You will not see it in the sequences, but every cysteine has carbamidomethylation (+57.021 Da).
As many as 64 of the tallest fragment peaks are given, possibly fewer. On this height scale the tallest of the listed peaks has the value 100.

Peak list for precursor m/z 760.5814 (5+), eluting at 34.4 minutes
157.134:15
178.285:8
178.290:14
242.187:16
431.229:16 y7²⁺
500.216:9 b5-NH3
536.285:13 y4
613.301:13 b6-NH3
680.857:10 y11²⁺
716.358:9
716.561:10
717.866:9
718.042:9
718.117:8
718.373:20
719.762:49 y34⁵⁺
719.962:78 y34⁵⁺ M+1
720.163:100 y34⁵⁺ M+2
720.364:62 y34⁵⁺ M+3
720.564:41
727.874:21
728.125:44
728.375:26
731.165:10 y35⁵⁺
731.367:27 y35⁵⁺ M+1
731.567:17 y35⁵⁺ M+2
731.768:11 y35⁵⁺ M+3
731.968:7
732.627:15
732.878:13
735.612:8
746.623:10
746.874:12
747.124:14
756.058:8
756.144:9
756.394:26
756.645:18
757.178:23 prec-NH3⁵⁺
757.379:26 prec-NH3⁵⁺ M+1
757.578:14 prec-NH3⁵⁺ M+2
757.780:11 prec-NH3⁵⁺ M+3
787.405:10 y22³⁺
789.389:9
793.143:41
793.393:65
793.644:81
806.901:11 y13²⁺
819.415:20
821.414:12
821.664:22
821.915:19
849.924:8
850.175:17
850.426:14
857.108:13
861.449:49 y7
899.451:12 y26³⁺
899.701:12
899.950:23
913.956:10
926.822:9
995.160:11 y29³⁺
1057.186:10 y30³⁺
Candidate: FGPTNIWDTAAGHAVAAAAGAHVHDWQGKPLDYTPR
Assignment confidence: 60%
Also possible: none of these (40%)

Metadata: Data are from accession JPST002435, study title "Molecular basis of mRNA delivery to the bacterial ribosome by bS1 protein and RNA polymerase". Material from Escherichia coli was analysed. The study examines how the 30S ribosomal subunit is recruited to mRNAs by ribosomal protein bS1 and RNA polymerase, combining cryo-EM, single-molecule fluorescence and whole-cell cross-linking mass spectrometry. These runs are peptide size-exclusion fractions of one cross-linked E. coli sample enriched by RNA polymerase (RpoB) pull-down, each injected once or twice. Recorded for this sample: fraction: peptide SEC fraction 6. Digestion: trypsin. For these measurements the instrument was Orbitrap Fusion Lumos and fragmentation was done by HCD.